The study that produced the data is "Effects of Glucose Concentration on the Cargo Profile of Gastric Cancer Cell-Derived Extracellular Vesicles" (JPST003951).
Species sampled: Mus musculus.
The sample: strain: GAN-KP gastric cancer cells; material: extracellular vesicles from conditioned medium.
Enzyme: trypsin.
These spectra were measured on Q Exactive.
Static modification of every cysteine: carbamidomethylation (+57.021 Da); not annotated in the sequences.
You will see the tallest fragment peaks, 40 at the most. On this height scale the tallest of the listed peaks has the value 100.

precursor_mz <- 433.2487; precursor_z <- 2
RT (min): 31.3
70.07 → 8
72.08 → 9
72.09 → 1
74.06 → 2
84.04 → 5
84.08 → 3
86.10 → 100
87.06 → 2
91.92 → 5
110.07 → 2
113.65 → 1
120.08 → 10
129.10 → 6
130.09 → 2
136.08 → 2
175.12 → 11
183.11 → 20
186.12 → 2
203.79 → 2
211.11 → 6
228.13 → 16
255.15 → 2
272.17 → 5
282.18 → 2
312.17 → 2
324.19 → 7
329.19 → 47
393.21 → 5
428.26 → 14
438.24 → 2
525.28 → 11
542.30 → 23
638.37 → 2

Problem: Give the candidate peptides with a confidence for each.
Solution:
- [Gln->pyro-Glu]-QVLNVGPR [secure]

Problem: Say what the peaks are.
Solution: {"y1": 175.12, "y2": 272.17, "y3": 329.19, "y4": 428.26, "y5": 542.30, "b2": 211.11, "b3": 324.19, "b4": 438.24, "y2-NH3": 255.15, "y3-NH3": 312.17, "y5-NH3": 525.28, "y6-NH3": 638.37, "a1": 84.04, "a2": 183.11, "int. LN": 228.13, "immonium P": 70.07, "immonium V": 72.08, "immonium L/I": 86.10, "immonium N": 87.06}

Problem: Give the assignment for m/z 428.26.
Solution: The peak at m/z 428.26 is y4: the last 4 residues (VGPR), charge 1+.

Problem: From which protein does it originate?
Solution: Envelope protein (A0A0A0UCD5), residues 227 to 234; number of other genes with the same peptide: 3.